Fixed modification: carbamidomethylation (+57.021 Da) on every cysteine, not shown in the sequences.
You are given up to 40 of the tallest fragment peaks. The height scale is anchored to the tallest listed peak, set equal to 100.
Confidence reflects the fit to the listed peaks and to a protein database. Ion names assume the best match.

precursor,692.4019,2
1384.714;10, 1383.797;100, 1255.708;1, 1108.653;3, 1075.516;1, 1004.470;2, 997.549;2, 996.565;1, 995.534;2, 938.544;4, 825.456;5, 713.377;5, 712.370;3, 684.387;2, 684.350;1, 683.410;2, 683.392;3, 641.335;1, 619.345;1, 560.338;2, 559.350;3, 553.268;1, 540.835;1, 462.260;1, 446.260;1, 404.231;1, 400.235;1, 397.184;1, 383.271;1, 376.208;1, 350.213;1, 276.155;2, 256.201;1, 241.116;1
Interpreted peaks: 1383.797 (precursor) | 825.456 (b7) | 938.544 (b8) | 1108.653 (b10) | 712.370 (b6) | 559.350 (y5) | 683.392 (precursor-H2O++) | 276.155 (y2) | 404.231 (b7-H2O++) | 446.260 (y4) | 641.335 (b5) | 619.345 (b11++)
ID: VRQEQALLGIEK (confidence 99%)
Precursor mass error: +0.8 ppm; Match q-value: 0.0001; Protein: Cell division protein FtsZ (ftsZ, A0A1J7CQR7); Location: 151-162; Measured neutral mass: 1382.789 Da; Residues the ladder does not order: V1-Q5, G9-I10

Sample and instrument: Organism(s): Flavobacterium johnsoniae. The study asks what the TamA-like lipoprotein TamL does in the Bacteroidota Flavobacterium johnsoniae, using an IPTG-controlled TamL depletion strain. Cells were grown with IPTG (TamL expressed) or without it (TamL depleted), and outer membrane fractions and outer membrane vesicles were compared by label-free proteomics, with lipidomics and pull-downs as further analyses. Sample conditions: medium: CYE medium. Enzyme: trypsin. The experiment used timsTOF Pro as its mass spectrometer.